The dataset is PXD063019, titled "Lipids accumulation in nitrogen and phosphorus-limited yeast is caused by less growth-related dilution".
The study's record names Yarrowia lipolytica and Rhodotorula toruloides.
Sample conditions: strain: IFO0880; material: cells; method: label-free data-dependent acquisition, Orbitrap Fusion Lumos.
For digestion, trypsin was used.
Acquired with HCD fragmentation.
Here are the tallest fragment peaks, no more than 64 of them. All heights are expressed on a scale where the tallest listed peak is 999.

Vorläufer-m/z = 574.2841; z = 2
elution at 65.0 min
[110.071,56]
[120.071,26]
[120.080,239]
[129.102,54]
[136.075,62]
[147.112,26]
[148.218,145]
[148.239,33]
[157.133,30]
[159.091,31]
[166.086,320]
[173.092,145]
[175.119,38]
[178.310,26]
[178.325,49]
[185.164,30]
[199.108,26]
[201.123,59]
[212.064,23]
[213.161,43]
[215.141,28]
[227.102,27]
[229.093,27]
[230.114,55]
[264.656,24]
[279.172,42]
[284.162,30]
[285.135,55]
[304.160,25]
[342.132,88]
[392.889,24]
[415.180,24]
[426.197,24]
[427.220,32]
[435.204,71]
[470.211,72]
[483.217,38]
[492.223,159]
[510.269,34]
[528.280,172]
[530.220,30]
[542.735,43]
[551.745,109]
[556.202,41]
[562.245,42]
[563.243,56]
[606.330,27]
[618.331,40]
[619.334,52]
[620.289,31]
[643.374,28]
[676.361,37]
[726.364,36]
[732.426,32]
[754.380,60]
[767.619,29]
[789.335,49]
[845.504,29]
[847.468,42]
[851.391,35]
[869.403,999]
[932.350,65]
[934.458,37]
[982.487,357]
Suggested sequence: ERIEPEDIF [highly likely]
PTMs: none; Molecular formula: C51H78N12O18; Bond coverage: 4 of 8; Organism: Rhodotorula toruloides; Order taken from the database: E1-E4, P5-E6
Fragment matches:
m/z 120.08: imm. F
m/z 166.09: y1
m/z 199.11: int(EP-CO)
m/z 227.10: int(EP)
m/z 279.17: y2
m/z 304.16: b5-H2O++
m/z 342.13: int(PED)
m/z 426.20: b7-H2O++
m/z 435.20: b7++
m/z 510.27: b4-H2O
m/z 528.28: b4
m/z 620.29: y5
m/z 754.38: b6
m/z 851.39: b7-H2O
m/z 869.40: b7
m/z 982.49: b8